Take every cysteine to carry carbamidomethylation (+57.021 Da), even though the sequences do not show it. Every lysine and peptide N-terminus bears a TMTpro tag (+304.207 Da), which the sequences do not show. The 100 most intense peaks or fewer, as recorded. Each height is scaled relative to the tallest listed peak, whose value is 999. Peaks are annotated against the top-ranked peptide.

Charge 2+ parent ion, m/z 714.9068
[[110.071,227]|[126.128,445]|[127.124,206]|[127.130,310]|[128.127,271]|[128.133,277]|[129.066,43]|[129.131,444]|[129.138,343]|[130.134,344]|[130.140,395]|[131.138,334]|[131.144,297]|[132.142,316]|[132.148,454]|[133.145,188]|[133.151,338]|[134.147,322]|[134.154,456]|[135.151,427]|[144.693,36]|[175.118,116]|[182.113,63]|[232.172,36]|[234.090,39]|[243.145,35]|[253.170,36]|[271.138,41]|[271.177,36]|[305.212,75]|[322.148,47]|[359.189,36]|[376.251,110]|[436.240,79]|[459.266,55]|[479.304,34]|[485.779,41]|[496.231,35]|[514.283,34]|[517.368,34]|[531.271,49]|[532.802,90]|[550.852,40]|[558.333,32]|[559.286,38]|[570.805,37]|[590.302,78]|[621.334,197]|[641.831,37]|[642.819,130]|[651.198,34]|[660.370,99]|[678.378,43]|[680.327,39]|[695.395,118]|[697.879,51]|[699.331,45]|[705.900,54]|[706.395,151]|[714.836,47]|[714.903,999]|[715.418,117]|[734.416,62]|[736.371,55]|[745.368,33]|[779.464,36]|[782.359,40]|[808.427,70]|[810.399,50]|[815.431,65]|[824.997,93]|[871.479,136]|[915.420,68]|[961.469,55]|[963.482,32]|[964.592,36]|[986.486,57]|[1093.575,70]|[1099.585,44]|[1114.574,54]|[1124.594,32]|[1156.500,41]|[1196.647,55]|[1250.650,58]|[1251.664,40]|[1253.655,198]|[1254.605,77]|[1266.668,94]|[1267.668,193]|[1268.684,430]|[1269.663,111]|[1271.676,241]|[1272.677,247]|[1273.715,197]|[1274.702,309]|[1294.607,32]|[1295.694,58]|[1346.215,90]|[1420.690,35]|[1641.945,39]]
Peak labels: 110.071 = H immonium, 126.128 = reporter, 127.124 = reporter, 127.130 = reporter, 128.127 = reporter, 128.133 = reporter, 129.131 = reporter, 129.138 = reporter, 130.134 = reporter, 130.140 = reporter, 131.138 = reporter, 131.144 = reporter, 132.142 = reporter, 132.148 = reporter, 133.145 = reporter, 133.151 = reporter, 134.147 = reporter, 134.154 = reporter, 135.151 = reporter, 175.118 = y1, 271.138 = internal VGN, 271.177 = y2-NH3, 305.212 = intact tag, 376.251 = b1, 436.240 = b5^2+, 459.266 = y4, 479.304 = a2, 485.779 = b6^2+, 496.231 = internal MNLH, 514.283 = b7^2+, 558.333 = y5, 621.334 = b3, 678.378 = y6-NH3, 695.395 = y6, 705.900 = parent-H2O^2+, 706.395 = parent-NH3^2+, 714.903 = parent^2+, 734.416 = b4, 871.479 = b5, 1124.594 = b8-NH3
ID: AMNLHVGNLR
Confidence: near certain
Mods: only the fixed ones
Monoisotopic mass: 1427.7992 Da
Precursor error: -0.1 ppm
Intensity explained: 65%
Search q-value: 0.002
Protein match: Tyrosine-protein phosphatase non-receptor type 23 (PTPN23, Q9H3S7)
Position in protein: 518-527
Precursor neutral mass: 1427.799 Da

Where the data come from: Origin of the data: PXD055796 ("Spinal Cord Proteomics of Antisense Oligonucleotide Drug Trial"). Species of origin: Homo sapiens. Conditions of this sample: run type: fraction series; material: spinal cord tissue; extract: high-pH reversed-phase peptide fraction; fraction: 05. Digested with trypsin. Run on Orbitrap Astral, fragmented with HCD.